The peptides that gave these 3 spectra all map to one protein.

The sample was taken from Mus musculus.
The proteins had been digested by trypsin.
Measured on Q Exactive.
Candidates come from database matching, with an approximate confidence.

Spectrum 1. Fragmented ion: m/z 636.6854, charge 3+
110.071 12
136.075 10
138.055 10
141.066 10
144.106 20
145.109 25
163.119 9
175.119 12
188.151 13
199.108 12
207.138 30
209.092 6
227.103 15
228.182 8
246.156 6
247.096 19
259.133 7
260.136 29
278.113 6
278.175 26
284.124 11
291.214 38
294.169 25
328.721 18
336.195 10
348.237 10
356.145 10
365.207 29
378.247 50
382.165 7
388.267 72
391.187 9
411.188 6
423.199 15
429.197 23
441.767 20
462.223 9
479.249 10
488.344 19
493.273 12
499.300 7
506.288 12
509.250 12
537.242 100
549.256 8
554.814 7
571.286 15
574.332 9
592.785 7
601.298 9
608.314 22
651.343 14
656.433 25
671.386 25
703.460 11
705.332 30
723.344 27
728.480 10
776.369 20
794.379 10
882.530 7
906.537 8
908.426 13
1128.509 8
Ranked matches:
#1 (itraq4)-AK(itraq4)PAPEEPEPGEPK(itraq4) - 0.99
Assigned peaks:
tag ion 145.109
a1 188.151
int EPG 284.124
y1 291.214
b4++ 328.721
y5++ 336.195
int PEE 356.145
y2 388.267
b6++ 441.767
b2 488.344
y3-H2O 499.300
b7++ 506.288
b8++ 554.814
y4 574.332
b4 656.433
y5 671.386
b6 882.530

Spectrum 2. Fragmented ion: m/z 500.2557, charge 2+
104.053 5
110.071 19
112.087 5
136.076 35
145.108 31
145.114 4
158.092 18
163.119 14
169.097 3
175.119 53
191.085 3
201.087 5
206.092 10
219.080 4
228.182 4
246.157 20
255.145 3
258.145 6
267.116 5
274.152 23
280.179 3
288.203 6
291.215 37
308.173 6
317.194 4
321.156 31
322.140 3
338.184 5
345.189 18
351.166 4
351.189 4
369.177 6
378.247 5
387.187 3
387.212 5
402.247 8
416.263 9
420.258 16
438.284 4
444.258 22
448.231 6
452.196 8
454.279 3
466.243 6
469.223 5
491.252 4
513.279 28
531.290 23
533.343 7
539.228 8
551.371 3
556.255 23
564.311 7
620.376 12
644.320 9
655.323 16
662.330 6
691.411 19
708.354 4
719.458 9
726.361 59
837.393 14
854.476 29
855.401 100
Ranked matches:
#1 (itraq4)-EAVSMYR - 0.99
Assigned peaks:
imm(M) 104.053
imm(R-NH3) 112.087
imm(Y) 136.076
tag ion 145.108
y1-NH3 158.092
y1 175.119
int SM-CO 191.085
int SM 219.080
a1 246.157
int AVS 258.145
b1 274.152
a2 317.194
y2-NH3 321.156
y2 338.184
b2 345.189
a3 416.263
b3 444.258
y3-NH3 452.196
y3 469.223
precursor-H2O++ 491.252
b4-H2O 513.279
b4 531.290
y4-NH3 539.228
y4 556.255
b5-H2O 644.320
y5 655.323
b5 662.330
y6-H2O 708.354
y6 726.361

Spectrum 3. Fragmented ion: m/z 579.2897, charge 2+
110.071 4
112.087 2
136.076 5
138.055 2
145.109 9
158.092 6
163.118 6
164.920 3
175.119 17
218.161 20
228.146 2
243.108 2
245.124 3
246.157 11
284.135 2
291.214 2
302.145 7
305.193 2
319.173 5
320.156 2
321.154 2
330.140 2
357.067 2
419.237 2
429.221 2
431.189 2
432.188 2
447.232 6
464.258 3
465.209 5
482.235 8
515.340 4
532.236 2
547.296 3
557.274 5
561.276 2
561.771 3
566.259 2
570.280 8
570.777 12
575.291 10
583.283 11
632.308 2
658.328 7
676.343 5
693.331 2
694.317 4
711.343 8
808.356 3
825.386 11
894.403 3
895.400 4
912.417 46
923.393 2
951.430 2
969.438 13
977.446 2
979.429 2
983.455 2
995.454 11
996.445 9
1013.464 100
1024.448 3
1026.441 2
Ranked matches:
#1 (itraq4)-TSNQTYGSR - 0.90
Assigned peaks:
imm(R-NH3) 112.087
imm(Y) 136.076
tag ion 145.109
y1-NH3 158.092
y1 175.119
a1 218.161
int NQ 243.108
y2-NH3 245.124
b1 246.157
y3-NH3 302.145
a2 305.193
y3 319.173
int SNQ 330.140
a3 419.237
b3-H2O 429.221
int SNQT 431.189
b3 447.232
y4-NH3 465.209
y4 482.235
a4 547.296
y5-NH3 566.259
precursor-H2O++ 570.280
precursor-NH3++ 570.777
b4 575.291
y5 583.283
b5-H2O 658.328
b5 676.343
y6-H2O 693.331
y6-NH3 694.317
y6 711.343
y7-NH3 808.356
y7 825.386
y8-H2O 894.403
y8-H2O isotope 895.400
y8 912.417
b8 983.455

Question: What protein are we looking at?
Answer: Piercer of microtubule wall 1 protein (Pierce1, Q5BN45).

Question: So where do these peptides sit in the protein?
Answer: AKPAPEEPEPGEPK (20-33), EAVSMYR (82-88), TSNQTYGSR (89-97).

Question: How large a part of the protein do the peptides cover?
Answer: Covered: 30 of 167 residues = 18%.